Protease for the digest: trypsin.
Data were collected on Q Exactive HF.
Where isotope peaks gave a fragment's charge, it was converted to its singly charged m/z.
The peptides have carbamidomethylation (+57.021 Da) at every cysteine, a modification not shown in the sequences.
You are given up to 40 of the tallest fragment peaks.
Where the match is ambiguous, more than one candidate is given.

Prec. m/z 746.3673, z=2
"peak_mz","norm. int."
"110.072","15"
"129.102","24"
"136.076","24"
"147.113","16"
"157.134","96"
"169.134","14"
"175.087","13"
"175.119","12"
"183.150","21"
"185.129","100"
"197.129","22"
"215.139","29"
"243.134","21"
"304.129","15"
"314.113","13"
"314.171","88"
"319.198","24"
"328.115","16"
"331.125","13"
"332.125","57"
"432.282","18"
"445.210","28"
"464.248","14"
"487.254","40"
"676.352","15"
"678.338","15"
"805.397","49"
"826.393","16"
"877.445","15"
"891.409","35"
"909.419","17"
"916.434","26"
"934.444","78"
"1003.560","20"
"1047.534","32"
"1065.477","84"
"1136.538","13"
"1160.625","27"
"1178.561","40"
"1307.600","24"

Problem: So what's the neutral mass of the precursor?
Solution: Neutral mass = 2 × (m/z − 1.00728) = 1490.720 Da.

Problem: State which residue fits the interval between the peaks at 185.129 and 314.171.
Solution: A residue mass of 129.043, that of glutamate (E), matches the observed gap of 129.042.

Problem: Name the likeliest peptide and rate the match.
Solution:
1. ALEIMEEEDLTAK: 99%

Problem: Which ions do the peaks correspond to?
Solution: 147.113 is y1, 319.198 is y3, 432.282 is y4, 676.352 is y6, 805.397 is y7, 934.444 is y8, 1065.477 is y9, 1178.561 is y10, 1307.600 is y11, 185.129 is b2, 314.171 is b3, 129.102 is y1-18, 916.434 is y8-18, 157.134 is a2, 197.129 is LT-18 internal, 215.139 is LT internal, 243.134 is LE internal